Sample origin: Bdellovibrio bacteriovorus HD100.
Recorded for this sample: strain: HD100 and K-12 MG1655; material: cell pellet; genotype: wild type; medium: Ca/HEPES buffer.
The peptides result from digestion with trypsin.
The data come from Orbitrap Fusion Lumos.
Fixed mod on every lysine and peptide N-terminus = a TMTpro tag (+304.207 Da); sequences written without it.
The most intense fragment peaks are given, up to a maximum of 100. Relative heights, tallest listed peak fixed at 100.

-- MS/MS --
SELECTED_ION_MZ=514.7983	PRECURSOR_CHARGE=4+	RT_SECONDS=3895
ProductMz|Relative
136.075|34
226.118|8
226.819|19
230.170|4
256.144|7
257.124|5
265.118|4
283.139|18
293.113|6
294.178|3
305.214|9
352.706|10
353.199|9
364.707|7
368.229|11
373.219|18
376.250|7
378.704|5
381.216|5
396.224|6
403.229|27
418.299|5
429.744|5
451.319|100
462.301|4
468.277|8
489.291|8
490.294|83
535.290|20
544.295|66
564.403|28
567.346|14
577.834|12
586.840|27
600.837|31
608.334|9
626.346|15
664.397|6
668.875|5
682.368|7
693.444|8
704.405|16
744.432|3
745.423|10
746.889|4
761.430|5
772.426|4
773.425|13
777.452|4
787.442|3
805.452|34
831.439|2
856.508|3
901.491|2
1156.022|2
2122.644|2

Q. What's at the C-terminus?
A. The residue is lysine (K).

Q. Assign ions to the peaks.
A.
451.319  y1+ +K
564.403  y2+ +L
693.444  y3+ +E
856.508  y4+ +Y
577.834  y7++ +QGI
745.423  y10++ +HTP
468.277  b1+ +Y
567.346  b2+ +V
704.405  b3+ +H
352.706  b3++
805.452  b4+ +T
403.229  b4++
544.295  b7++ +PQG
600.837  b8++ +I
682.368  b9++ +Y
746.889  b10++ +E
787.442  b4-H2O+
535.290  b7-H2O++
777.452  a4+
226.118  internal PQ
265.118  internal YE-CO
283.139  internal PQG
293.113  internal YE
396.224  internal PQGI
136.075  Y immonium
305.214  tag ion

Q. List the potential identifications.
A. YVHTPQGIYELK (0.99)

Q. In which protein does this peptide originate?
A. RNA polymerase sigma-54 factor (rpoN, Q6MPK9), residues 390 to 401.

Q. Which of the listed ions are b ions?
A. b1, b2, b3, b4, b7, b8, b9 and b10.

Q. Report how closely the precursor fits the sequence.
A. Referenced to the computed m/z of 514.7985, the error is -0.4 ppm.